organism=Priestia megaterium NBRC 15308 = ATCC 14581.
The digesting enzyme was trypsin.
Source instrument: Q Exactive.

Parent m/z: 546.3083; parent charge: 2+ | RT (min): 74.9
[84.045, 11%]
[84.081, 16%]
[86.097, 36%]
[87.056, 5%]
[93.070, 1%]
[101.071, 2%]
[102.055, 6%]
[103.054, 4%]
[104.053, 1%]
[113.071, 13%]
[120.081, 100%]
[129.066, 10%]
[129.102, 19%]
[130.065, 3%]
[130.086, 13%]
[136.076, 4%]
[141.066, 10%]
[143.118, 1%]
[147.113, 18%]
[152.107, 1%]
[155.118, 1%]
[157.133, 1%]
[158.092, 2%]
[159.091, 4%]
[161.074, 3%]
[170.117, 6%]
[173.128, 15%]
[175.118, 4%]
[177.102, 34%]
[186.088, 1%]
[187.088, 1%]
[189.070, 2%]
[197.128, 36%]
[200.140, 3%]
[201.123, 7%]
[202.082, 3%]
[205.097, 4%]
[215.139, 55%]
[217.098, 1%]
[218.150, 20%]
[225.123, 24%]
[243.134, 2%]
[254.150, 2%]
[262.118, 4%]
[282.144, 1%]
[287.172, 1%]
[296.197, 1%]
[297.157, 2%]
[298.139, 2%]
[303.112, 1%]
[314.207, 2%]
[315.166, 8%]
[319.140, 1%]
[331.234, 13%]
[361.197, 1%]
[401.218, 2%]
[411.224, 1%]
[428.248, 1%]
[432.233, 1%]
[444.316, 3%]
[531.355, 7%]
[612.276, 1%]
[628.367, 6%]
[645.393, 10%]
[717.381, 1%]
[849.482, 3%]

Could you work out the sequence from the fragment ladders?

Charge 2+ and m/z 546.3083 put the neutral mass of the precursor at 1090.602 Da.

Stepping through the y ions from the C-terminus, beginning from water plus a proton (19.018):
y1 147.113: +128.095 = K
y2 218.150: +71.037 = A
y3 331.234: +113.084 = L/I
y4 444.316: +113.082 = L/I
y5 531.355: +87.039 = S
y6 645.393: +114.038 = N
y8 849.482: +204.089 = a gap consistent with F + G
What is left from the last y ion to MH+: 242.13 = a gap consistent with E + L/I, or K + N

Combined: (242.13 Da)(204.089 Da)NSLLAK. These steps give only the mass of each gap. Any L could be I.

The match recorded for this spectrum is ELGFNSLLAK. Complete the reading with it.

242.13 = EL (calculated 242.127)
204.089 = GF (calculated 204.090)
The whole peptide comes to 1090.602 Da, against 1090.602 measured.

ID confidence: secure
Fragment ions: 120.081 -> Imm-F; 215.139 -> a2; 86.097 -> Imm-L/I; 177.102 -> GF-CO internal; 225.123 -> b2-H2O; 218.150 -> y2; 129.102 -> y1-H2O; 147.113 -> y1; 84.081 -> Imm-K-NH3; 130.086 -> y1-NH3; 331.234 -> y3; 84.045 -> Imm-E-H2O; 645.393 -> y6; 315.166 -> NSL internal; 201.123 -> y2-NH3; 531.355 -> y5; 102.055 -> a1; 628.367 -> y6-NH3; 87.056 -> Imm-N; 205.097 -> GF internal; 262.118 -> FN internal; 444.316 -> y4; 200.140 -> y2-H2O; 849.482 -> y8; 202.082 -> NS internal; 314.207 -> y3-NH3; 243.134 -> b2; 297.157 -> NSL-H2O internal; 319.140 -> GFN internal; 428.248 -> NSLL internal; 282.144 -> b3-H2O